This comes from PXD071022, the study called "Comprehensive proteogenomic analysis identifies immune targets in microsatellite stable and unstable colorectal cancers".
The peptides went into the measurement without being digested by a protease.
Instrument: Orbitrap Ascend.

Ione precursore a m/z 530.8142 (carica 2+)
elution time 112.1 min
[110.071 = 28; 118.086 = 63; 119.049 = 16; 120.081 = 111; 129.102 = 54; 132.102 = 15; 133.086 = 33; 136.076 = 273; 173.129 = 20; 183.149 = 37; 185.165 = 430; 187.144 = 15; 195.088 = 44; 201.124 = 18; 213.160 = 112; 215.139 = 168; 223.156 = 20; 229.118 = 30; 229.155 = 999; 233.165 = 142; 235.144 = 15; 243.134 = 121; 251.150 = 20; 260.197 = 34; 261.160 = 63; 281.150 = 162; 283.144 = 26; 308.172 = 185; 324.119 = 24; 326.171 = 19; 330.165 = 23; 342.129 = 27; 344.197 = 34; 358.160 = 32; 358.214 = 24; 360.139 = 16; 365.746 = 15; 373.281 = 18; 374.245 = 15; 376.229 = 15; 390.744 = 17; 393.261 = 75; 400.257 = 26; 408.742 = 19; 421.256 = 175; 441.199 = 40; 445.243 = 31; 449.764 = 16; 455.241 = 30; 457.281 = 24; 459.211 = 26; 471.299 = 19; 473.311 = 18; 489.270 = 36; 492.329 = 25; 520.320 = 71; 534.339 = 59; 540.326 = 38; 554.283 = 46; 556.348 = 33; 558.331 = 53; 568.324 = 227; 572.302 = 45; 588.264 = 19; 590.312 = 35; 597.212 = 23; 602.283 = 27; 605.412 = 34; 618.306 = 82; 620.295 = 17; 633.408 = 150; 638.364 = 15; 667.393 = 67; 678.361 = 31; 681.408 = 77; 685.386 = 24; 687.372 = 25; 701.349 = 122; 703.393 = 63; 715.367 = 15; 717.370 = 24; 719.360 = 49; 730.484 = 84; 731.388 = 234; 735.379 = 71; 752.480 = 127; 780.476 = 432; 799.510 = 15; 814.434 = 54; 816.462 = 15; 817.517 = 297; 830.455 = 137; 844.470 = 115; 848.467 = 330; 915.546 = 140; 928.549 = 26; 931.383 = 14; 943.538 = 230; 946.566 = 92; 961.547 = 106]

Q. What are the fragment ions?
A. 118.086 is y1 +V; 281.150 is y2 +Y; 678.361 is y5 +HIF; 735.379 is y6 +G; 848.467 is y7 +L; 961.547 is y8 +L; 213.160 is b2 +VL; 520.320 is b5 +LGH; 633.408 is b6 +I; 780.476 is b7 +F; 390.744 is b7²⁺; 943.538 is b8 +Y; 185.165 is a2; 492.329 is a5; 605.412 is a6; 752.480 is a7; 915.546 is a8; 308.172 is internal LGH; 421.256 is internal LLGH; 455.241 is internal GHIF; 110.071 is imm(H); 120.081 is imm(F); 136.076 is imm(Y)

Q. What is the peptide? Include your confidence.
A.
* VLLGHIFYV	0.99
Apparently also in the isolation window: IESPLFLKL (2+), giving 132.102 is y1; 243.134 is b2; 260.197 is y2; 330.165 is b3; 373.281 is y3; 687.372 is b6; 730.484 is y6; 817.517 is y7; 928.549 is b8; 946.566 is y8